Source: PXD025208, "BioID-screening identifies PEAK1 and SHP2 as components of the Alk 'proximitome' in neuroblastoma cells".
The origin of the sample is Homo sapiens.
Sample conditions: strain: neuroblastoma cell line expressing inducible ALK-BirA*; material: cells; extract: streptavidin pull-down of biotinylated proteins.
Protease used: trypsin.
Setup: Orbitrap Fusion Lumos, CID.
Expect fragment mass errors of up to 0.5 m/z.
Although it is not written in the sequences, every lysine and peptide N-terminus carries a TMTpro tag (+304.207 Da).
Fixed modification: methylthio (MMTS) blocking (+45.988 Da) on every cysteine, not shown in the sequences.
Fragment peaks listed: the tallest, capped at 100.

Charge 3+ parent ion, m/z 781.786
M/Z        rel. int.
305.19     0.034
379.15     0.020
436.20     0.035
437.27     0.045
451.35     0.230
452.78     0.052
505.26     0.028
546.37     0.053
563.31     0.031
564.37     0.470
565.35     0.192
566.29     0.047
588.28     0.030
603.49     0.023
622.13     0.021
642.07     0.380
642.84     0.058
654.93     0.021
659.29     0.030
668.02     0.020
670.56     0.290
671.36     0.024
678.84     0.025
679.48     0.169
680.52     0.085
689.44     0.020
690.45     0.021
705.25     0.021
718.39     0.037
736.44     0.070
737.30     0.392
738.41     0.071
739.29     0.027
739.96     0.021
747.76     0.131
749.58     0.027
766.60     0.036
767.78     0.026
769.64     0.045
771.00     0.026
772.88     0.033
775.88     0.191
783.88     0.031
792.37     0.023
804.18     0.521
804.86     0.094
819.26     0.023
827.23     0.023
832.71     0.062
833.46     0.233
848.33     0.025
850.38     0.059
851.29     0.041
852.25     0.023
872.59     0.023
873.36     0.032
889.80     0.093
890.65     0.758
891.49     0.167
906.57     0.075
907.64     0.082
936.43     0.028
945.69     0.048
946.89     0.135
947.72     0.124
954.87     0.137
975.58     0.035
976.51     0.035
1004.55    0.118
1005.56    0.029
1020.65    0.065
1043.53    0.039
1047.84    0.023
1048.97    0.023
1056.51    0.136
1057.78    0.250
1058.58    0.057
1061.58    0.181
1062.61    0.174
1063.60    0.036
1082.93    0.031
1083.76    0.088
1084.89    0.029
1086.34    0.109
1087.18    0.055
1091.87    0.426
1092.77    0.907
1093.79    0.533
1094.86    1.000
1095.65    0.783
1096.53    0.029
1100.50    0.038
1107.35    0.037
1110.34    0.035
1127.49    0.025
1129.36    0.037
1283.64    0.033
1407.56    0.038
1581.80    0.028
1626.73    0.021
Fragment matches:
- y1, 451.35
- y2, 564.37
- y3, 679.48
- y5, 907.64
- y6, 1004.55
- y7, 1061.58
- y8++, 747.76
- y9++, 804.18
- y12++, 954.87
- b1, 436.20
- b4, 737.30
- b5, 850.38
- b6++, 642.07
- b7++, 670.56
- b11++, 890.65
- b12++, 946.89
- y2-H2O, 546.37
- parent-H2O+++, 775.88
- y3 isotope, 680.52
- b5 isotope, 851.29
- y6 isotope, 1005.56
Suggested sequence: MEGDLKGPEVDIK [firm]
Formula: C85[13C]21H178N18[15N]6O31S | Calculated monoisotopic mass: 2342.3337 Da | Bonds covered: 9 of 12 | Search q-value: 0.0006 | Source protein: Neuroblast differentiation-associated protein AHNAK (AHNAK, Q09666) | Residues: 3770-3782 | Neutral mass: 2342.336 Da | Order taken from the database: E2-D4, E9-V10